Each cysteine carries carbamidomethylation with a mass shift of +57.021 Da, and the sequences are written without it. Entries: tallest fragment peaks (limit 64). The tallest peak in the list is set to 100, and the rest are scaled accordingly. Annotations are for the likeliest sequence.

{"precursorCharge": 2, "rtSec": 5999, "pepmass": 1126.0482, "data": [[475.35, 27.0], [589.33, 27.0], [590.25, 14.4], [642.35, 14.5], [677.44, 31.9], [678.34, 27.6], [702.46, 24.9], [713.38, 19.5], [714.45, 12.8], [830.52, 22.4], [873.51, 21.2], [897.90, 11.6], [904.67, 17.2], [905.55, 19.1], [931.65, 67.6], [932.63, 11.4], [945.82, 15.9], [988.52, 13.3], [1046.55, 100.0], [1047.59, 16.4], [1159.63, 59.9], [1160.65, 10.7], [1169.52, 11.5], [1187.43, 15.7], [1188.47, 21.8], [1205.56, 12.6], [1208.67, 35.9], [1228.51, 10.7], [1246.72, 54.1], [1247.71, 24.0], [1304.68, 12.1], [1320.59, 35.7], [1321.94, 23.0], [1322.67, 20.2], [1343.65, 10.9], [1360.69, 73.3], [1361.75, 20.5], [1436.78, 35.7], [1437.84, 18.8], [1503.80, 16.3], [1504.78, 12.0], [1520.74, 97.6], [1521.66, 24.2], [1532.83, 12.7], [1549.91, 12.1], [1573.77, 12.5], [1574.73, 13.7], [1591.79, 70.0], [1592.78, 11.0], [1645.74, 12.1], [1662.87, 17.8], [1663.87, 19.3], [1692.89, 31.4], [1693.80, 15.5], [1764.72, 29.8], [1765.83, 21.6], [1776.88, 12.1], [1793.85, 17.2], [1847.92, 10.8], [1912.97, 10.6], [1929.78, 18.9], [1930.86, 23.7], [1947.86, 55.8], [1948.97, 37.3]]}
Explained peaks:
y5	475.35
y6	589.33
y7	702.46
y8	830.52
y9	931.65
y10	1046.55
y11	1159.63
y12	1246.72
y13	1360.69
y14	1520.74
y15	1591.79
y16	1692.89
y17	1793.85
b11	1205.56
b12	1320.59
b15	1662.87
b17	1847.92
y13-NH3	1343.65
y14-NH3	1503.80
y15-H2O	1573.77
y15-NH3	1574.73
b6-H2O	642.35
b7-H2O	713.38
b8-H2O	873.51
b9-NH3	988.52
b11-NH3	1188.47
b15-NH3	1645.74
b16 or y17-NH3	1776.88
y9 iso1	932.63
y10 iso1	1047.59
y11 iso1	1160.65
y12 iso1	1247.71
y13 iso1	1361.75
y14-NH3 iso1	1504.78
y14 iso1	1521.66
y15 iso1	1592.78
b15 iso1	1663.87
y16 iso1	1693.80
Sequence: TLENTTACNSLDTQLNAVSAK
Match probability: 0.99
Mods: only the fixed ones
Theoretical neutral mass: 2250.0798 Da
Error: +0.9 ppm
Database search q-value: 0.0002
Protein's organism: Bdellovibrio bacteriovorus
Residues the ladder does not order: T1-N4, V18-K21

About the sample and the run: Conditions of this sample: organism: Bdellovibrio bacteriovorus; material: cells; extract: sucrose gradient top fraction (soluble cytosolic proteins); method: LTQ Orbitrap Velos, CID, 120 min stepped gradient. The protein sample was treated with trypsin for digestion. Fragmentation was done with CID. MS2 resolution: low (0.5 m/z tolerance).